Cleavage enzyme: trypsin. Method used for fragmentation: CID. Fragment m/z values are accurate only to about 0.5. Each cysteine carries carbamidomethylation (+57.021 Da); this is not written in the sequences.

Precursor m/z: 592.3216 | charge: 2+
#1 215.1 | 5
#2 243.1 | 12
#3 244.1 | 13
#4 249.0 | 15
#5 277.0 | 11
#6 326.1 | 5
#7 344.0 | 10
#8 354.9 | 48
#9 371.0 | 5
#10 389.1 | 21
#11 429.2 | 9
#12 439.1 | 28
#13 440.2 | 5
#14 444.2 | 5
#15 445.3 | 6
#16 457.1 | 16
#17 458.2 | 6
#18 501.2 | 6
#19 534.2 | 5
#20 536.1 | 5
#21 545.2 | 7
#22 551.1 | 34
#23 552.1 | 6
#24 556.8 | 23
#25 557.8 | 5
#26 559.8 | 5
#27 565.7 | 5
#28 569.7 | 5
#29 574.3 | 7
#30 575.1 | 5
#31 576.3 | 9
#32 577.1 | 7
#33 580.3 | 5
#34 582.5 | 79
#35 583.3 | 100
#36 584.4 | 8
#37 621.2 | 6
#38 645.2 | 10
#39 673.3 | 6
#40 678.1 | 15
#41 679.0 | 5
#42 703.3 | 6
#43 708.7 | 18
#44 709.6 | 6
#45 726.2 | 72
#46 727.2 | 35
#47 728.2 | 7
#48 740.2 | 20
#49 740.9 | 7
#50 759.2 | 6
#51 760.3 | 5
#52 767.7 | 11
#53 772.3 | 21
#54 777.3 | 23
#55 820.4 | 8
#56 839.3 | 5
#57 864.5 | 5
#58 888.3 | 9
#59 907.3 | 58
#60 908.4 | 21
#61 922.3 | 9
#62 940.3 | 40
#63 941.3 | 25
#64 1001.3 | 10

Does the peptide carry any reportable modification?
No, nothing to report.

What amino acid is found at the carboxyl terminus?
Lysine (K)

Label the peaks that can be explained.
244.1 is y2; 444.2 is y4; 545.2 is y5; 673.3 is y6; 820.4 is y7; 907.3 is y8; 277.0 is b2; 740.2 is b6; 940.3 is b8; 621.2 is b5-H2O; 922.3 is b8-H2O; 249.0 is a2; 583.3 is precursor-H2O++; 908.4 is y8 isotope; 941.3 is b8 isotope

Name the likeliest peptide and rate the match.
LYSFQTSLPK
Conf.: secure

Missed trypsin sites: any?
No missed cleavages.

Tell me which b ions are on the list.
b2, b6 and b8.

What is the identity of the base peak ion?
The peak at m/z 583.3 is the ion precursor-H2O++, which here means the whole peptide after loss of water.

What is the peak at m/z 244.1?
What appears at m/z 244.1 is y2, namely the last 2 residues (PK), charge 1+.